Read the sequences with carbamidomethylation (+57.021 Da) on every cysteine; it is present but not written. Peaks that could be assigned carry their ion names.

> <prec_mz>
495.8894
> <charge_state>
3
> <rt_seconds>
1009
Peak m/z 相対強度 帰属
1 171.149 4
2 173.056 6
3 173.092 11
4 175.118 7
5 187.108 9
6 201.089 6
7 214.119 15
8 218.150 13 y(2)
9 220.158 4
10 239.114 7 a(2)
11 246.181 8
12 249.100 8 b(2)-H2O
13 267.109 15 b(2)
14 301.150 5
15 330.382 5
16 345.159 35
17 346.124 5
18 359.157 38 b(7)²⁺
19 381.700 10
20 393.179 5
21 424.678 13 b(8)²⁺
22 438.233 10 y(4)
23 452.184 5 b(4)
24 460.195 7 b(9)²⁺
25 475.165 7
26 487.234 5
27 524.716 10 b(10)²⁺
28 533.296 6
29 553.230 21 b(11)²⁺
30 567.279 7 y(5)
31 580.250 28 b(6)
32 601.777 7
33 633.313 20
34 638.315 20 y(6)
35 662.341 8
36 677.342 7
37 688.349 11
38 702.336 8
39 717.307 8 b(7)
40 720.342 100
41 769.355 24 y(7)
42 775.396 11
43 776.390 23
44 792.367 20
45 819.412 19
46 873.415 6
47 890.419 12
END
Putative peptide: HEQGAGHMAEGYAK
Probability correct: 99%
Mods: none
Theoretical neutral mass: 1484.6467 Da
Error: -0.2 ppm
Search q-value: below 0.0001
Protein: Acetolactate synthase (ilvB, O66759)
Organism: Aquifex aeolicus
Precursor neutral mass: 1484.646 Da
Residues whose order the peaks leave open: H1-E2, Q3-G4, A5-G6, A13-K14

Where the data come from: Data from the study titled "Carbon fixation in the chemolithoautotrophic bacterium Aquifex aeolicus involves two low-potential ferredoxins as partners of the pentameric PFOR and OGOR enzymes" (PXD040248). Organism(s): Aquifex aeolicus. Recorded for this sample: strain: VF5; material: cells; medium: SME mineral medium with thiosulfate under H2/CO2; time: late exponential phase; extract: total protein extract (5% SDS), S-Trap digestion. The proteins had been digested by trypsin. Spectra were recorded on Q Exactive using HCD fragmentation.